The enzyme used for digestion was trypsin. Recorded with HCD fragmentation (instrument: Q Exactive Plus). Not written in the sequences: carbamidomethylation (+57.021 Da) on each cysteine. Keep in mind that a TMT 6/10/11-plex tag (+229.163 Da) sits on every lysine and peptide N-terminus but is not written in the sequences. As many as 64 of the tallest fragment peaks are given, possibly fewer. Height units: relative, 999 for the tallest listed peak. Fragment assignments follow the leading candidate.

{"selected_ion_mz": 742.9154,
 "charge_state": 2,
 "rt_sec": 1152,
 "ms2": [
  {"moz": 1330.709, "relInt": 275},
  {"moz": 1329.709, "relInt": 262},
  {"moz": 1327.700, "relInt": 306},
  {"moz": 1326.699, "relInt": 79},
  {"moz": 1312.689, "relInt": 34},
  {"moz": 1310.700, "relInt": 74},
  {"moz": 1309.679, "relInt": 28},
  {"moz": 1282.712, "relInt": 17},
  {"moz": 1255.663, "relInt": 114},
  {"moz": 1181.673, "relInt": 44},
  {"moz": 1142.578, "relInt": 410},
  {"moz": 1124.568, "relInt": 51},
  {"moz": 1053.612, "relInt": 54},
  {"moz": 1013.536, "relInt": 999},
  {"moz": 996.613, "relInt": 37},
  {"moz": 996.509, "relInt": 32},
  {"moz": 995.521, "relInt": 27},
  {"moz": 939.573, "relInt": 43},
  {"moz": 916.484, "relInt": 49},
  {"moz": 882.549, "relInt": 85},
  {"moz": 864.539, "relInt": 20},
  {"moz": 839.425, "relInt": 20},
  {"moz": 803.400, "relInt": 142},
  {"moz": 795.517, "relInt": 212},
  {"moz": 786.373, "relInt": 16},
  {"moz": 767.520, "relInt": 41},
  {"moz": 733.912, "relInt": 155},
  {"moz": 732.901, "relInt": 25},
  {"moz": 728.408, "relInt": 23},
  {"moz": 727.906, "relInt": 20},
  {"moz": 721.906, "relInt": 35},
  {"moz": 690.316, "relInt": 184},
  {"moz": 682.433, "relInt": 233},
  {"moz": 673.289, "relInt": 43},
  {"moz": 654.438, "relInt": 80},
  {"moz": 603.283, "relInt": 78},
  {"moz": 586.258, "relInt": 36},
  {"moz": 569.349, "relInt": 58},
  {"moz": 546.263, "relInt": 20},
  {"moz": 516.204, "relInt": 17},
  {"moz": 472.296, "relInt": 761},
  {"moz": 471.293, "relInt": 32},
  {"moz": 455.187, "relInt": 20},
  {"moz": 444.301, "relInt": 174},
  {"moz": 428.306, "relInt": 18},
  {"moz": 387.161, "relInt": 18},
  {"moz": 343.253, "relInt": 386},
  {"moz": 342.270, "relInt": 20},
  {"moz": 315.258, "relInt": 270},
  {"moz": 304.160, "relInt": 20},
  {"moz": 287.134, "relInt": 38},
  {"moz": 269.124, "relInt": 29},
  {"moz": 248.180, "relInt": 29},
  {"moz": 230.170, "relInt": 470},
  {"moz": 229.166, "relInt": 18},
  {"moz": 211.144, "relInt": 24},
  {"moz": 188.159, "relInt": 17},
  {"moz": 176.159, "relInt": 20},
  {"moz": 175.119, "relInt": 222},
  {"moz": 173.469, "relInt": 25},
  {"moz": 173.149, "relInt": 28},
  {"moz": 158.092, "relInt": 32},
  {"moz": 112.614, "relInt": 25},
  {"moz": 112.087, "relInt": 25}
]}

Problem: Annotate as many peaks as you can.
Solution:
- 175.119: y(1)
- 304.160: y(2)
- 546.263: y(5)
- 603.283: y(6)
- 690.316: y(7)
- 803.400: y(8)
- 916.484: y(9)
- 1013.536: y(10)
- 1142.578: y(11)
- 343.253: b(1)
- 472.296: b(2)
- 569.349: b(3)
- 682.433: b(4)
- 795.517: b(5)
- 882.549: b(6)
- 939.573: b(7)
- 1053.612: b(9)
- 1181.673: b(10)
- 158.092: y(1)-NH3
- 287.134: y(2)-NH3
- 586.258: y(6)-NH3
- 673.289: y(7)-NH3
- 786.373: y(8)-NH3
- 995.521: y(10)-H2O
- 996.509: y(10)-NH3
- 1124.568: y(11)-H2O
- 864.539: b(6)-H2O
- 315.258: a(1)
- 444.301: a(2)
- 654.438: a(4)
- 767.520: a(5)
- 733.912: precursor-H2O++
- 211.144: internal PI
- 112.087: immonium R-NH3
- 230.170: tag ion

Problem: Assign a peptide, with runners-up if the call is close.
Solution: IEPIISGGGQER
Reliability: very high
Also possible: -

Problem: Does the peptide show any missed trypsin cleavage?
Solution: It has none.